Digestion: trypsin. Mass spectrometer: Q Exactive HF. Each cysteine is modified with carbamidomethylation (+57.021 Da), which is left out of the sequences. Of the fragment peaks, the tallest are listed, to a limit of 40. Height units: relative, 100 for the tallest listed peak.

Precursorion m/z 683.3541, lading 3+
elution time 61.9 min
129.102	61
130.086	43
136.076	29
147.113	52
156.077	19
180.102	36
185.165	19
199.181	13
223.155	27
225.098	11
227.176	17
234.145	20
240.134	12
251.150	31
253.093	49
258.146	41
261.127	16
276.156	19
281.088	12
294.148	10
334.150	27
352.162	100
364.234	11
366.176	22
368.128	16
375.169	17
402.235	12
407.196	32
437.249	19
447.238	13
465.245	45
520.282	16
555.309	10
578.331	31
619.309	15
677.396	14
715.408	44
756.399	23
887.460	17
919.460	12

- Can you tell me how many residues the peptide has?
  Number of residues: 17.

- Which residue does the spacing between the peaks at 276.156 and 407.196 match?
  Peak-to-peak difference 131.040; matches methionine (M), residue mass 131.040.

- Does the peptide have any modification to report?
  Nope.

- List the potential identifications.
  {"VDHLIVIDHQQTEIMEK": 0.99}

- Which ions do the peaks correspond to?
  [(147.113, "y1"), (276.156, "y2"), (407.196, "y3"), (520.282, "y4"), (352.162, "b3"), (465.245, "b4"), (578.331, "b5"), (677.396, "b6"), (129.102, "y1-18"), (130.086, "y1-17"), (258.146, "y2-18"), (334.150, "b3-18"), (447.238, "b4-18"), (437.249, "a4"), (199.181, "internal LI-28"), (223.155, "internal HL-28"), (225.098, "internal DH-28"), (227.176, "internal LI"), (251.150, "internal HL"), (253.093, "internal DH"), (364.234, "internal HLI"), (366.176, "internal DHL")]

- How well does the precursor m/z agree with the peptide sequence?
  Theory gives m/z 683.3542; the error is then -0.2 ppm.

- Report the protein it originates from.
  NADH-quinone oxidoreductase (nuoG, B4EZC5, Proteus mirabilis), residues 590 to 606.

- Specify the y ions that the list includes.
  y1, y2, y3 and y4.